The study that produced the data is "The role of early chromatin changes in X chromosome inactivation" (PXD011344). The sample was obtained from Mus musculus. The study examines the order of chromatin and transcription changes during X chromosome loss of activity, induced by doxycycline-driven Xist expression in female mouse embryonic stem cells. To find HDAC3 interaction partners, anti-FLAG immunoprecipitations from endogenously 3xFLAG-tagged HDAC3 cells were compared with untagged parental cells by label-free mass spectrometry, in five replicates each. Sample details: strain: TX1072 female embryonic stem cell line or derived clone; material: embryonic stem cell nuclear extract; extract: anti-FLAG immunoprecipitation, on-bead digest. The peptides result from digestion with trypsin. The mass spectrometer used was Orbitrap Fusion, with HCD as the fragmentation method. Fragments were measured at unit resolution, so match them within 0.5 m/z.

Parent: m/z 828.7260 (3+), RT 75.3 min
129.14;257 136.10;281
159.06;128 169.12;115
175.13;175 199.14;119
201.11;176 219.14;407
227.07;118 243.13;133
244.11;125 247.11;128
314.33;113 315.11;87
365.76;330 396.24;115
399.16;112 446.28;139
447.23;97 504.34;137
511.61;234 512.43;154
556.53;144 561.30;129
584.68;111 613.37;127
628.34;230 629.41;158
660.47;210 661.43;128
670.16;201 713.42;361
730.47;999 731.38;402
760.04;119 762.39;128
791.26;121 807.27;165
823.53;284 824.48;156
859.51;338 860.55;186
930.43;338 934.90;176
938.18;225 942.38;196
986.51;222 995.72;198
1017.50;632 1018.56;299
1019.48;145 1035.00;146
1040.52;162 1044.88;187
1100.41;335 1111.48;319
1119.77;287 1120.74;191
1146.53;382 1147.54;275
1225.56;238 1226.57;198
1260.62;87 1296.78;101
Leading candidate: LGPQDSDPTEANLESAEPELCIR
Assignment confidence: 99%
Elemental formula: C103H166N28O41S; Backbone bonds with an ion: 12 of 22; Protein match: Inverted formin-2 (Inf2, Q0GNC1); Protein positions: 18-40; Observed mass: 2483.156 Da; Order not shown by the fragments: L1-Q4, D5-D7, P8-E10, P18-E19, L20-I22
Explained peaks: 175.13 [y1], 365.76 [y6^2+], 396.24 [b4], 504.34 [y4], 556.53 [b11^2+], 613.37 [b12^2+], 670.16 [b13^2+], 713.42 [b7], 730.47 [y6], 731.38 [y6 isotope], 859.51 [y7], 860.55 [y7 isotope], 930.43 [y8], 1017.50 [y9], 1018.56 [y9 isotope], 1040.52 [b10], 1044.88 [y19^2+], 1111.48 [b11], 1146.53 [y10], 1147.54 [y10 isotope], 1225.56 [b12], 1226.57 [b12 isotope]